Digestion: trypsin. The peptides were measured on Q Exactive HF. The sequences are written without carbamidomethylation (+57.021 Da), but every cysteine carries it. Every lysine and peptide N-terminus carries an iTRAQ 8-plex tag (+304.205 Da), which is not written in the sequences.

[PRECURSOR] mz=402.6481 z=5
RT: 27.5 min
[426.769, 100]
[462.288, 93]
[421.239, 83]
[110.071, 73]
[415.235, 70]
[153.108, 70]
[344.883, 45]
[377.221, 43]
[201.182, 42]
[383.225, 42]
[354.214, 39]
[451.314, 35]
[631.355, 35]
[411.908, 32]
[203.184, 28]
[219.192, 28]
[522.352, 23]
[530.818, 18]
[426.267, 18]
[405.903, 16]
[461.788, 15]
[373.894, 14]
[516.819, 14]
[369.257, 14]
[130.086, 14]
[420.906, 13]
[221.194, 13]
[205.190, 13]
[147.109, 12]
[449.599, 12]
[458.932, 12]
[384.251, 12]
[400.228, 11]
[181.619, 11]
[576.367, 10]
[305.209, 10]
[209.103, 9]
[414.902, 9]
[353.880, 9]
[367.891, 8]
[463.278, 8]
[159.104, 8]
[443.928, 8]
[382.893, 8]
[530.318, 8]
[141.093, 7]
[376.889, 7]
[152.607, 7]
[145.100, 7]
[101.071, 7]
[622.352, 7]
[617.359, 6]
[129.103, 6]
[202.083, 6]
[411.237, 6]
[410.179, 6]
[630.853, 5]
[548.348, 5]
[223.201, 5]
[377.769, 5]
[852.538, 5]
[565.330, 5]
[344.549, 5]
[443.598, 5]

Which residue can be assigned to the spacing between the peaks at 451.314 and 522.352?
It works out to 71.038, which fits alanine (A) (residue mass 71.037).

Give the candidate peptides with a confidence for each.
KDAHSNLLAK (almost certain, 99%)

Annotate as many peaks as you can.
451.314 y1
522.352 y2
369.257 b1^2+
852.538 b2
426.769 b2^2+
462.288 b3^2+
530.818 b4^2+
354.214 b4^3+
383.225 b5^3+
631.355 b6^2+
421.239 b6^3+
458.932 b7^3+
565.330 b5-H2O^2+
622.352 b6-H2O^2+
202.083 internal SN
209.103 internal AH
410.179 internal AHSN
110.071 H immonium
305.209 intact tag

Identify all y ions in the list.
y1 and y2.

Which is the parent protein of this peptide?
Nipsnap homolog 2 (NIPSNAP2, A0A452F8D7), residues 58 to 67; the same sequence is also encoded elsewhere (other genes: 2).

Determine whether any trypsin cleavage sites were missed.
The chain stayed uncut after K1, which makes 1.

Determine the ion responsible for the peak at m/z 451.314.
Peak at m/z 451.314, assigned y1: the last residue (K), charge 1+.